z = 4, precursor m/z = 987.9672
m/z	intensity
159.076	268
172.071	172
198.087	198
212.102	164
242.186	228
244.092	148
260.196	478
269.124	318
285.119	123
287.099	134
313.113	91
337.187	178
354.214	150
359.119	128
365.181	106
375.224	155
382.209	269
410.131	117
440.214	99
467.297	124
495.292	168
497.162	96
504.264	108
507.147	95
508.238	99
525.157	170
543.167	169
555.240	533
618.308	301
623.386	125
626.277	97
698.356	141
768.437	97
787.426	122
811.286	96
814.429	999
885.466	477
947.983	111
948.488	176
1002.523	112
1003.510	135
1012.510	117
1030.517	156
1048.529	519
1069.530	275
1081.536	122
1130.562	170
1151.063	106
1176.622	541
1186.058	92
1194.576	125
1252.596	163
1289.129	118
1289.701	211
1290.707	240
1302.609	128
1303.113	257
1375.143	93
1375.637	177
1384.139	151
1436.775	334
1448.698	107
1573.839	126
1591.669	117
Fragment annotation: 260.196 -> y2 +IK; 375.224 -> y3 +D; 504.264 -> y4 +E; 618.308 -> y5 +N; 814.429 -> y7 +PV; 885.466 -> y8 +A; 1048.529 -> y9 +Y; 1176.622 -> y10 +K; 1289.701 -> y11 +I; 1436.775 -> y12 +F; 1573.839 -> y13 +H; 787.426 -> y13²⁺; 947.983 -> y16²⁺ +TGY; 1012.510 -> y17²⁺ +E; 1069.530 -> y18²⁺ +N; 1151.063 -> y19²⁺ +Y; 1194.576 -> y20²⁺ +S; 1302.609 -> y22²⁺ +TD; 1384.139 -> y23²⁺ +Y; 1130.562 -> y29³⁺; 159.076 -> b2 +GT; 242.186 -> y2-H2O; 1030.517 -> y9-H2O; 1186.058 -> y20-NH3²⁺; 1375.143 -> y23-H2O²⁺; 1375.637 -> y23-NH3²⁺; 198.087 -> b3-H2O; 313.113 -> b4-NH3; 543.167 -> b6-NH3; 811.286 -> b9-NH3; 172.071 -> int. GN; 212.102 -> int. PN; 244.092 -> int. NE; 269.124 -> int. PNG; 287.099 -> int. GND; 359.119 -> int. NED; 382.209 -> int. PNGL; 440.214 -> int. PVNE; 495.292 -> int. PNGLL; 508.238 -> int. KYTD; 555.240 -> int. PVNED; 623.386 -> int. PNGLLK; 948.488 -> y16²⁺ M+1; 1290.707 -> y11 M+1; 1303.113 -> y22²⁺ M+1
Proposed peptides:
#1 GTGNDDPNGLLKYTDSYNETGYHFIKYAPVNEDIK: 0.99
Mods: none | Theoretical neutral mass: 3947.8490 Da | Intensity explained: 81% | Cleavages seen: 20 of 34 | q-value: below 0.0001 | Taxon: Flavobacterium johnsoniae

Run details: The sample comes from Flavobacterium johnsoniae UW101. Sample details: strain: UW101; extract: SDS-PAGE gel bands, trypsin digest. Digested with trypsin. Analysis was carried out on Orbitrap Fusion Lumos.